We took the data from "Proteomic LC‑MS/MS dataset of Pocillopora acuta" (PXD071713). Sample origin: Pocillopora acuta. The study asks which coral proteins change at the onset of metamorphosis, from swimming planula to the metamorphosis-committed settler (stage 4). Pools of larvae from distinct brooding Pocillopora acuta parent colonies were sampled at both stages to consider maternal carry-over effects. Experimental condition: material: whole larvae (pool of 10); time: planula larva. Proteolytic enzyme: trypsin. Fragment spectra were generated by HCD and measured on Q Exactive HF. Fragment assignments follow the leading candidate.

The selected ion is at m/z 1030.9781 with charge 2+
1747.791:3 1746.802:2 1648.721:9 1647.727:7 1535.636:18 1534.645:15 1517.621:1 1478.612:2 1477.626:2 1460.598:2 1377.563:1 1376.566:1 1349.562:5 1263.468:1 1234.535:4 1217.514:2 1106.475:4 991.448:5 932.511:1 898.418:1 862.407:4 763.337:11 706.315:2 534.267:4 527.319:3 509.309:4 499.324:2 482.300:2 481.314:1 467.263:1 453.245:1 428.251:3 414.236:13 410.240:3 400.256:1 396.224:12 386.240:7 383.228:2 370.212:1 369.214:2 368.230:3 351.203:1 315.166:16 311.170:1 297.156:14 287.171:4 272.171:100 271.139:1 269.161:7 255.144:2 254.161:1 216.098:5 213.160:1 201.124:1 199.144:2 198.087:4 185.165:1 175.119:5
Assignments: 272.171: y2; 1535.636: y14 iso1; 315.166: b4; 1534.645: y14; 297.156: b4-H2O; 414.236: b5; 396.224: b5-H2O; 763.337: y7; 1648.721: y15 iso1; 386.240: a5; 1647.727: y15; 1349.562: y12; 175.119: y1; 216.098: b3; 991.448: y9; 862.407: y8; 509.309: b6-H2O; 1234.535: y11; 534.267: y4; 198.087: b3-H2O; 1106.475: y10; 287.171: a4; 1747.791: y16 iso1; 527.319: b6; 706.315: y6; 1746.802: y16; 199.144: internal VV; 499.324: a6; 255.144: y2-NH3; 1217.514: y11-NH3; 1477.626: y13; 1460.598: y13-NH3; 185.165: internal VI-CO; 1517.621: y14-NH3; 213.160: internal VI; 254.161: y2-H2O; 201.124: internal TV
Candidates, best first:
1) GGTVVIGQDQDEVGGDFDPR [confident, 99%]
Modified residues: none; Calculated mass: 2059.9447 Da; Precursor error: -1.5 ppm; Explained intensity: 89%; Backbone bonds with an ion: 15 of 19; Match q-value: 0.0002; Protein: Pentraxin family member (pdam_00017274, A0A3M6TF94); Protein positions: 168-187; Observed mass: 2059.942 Da; Residues whose order the peaks leave open: G1-T3, G15-D16, F17-D18